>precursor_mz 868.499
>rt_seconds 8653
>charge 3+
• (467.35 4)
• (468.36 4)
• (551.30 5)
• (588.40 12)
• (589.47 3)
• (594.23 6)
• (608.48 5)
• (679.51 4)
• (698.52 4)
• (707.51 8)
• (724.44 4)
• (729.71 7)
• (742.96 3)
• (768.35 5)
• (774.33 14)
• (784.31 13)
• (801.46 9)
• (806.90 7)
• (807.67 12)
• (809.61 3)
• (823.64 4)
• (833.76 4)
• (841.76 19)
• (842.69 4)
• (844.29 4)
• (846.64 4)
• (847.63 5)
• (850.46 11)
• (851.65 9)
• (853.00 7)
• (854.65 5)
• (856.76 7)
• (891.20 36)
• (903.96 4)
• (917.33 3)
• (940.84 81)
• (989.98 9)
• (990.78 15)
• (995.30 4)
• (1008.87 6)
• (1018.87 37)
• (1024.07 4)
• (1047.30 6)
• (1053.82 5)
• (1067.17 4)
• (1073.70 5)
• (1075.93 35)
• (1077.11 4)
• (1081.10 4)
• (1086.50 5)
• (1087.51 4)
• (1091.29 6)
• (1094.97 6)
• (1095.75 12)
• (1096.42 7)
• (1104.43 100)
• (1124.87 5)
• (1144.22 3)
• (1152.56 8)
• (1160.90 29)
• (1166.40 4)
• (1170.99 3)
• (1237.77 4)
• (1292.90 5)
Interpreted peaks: y5 at 588.40, y9 at 1073.70, y14++ at 784.31, y15++ at 841.76, y16++ at 891.20, y17++ at 940.84, y18++ at 989.98, y19++ at 1018.87, y20++ at 1075.93, y21++ at 1104.43, y22++ at 1160.90, y22+++ at 774.33, b8 at 724.44, b9 at 823.64, b6-NH3 at 551.30, y23-H2O+++ or y23-NH3+++ at 801.46, y5 13C at 589.47
Candidate: LAVIGNGVVVDPVALLKELDGLNER (99%)
Formula: C116H199N31O36
Share of listed intensity explained: 61%
Backbone bonds with an ion: 11 of 24
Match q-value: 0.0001
Source protein: Adenylosuccinate synthetase (purA, P65884)
Location: 65-89
Measured neutral mass: 2602.475 Da
Residues the ladder does not order: L1-V3, P12-L16, K17-D20, G21-R25

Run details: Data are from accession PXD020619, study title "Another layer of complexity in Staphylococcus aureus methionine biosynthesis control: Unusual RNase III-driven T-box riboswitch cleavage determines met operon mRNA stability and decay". The sample originates from Staphylococcus aureus subsp. aureus str. Newman. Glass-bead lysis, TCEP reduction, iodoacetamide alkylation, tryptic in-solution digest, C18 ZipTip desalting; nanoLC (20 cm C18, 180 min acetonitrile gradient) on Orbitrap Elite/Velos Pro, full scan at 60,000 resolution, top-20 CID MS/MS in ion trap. Digestion: trypsin. Fragmentation = CID. Fragment masses are of low resolution, good to about 0.5 m/z.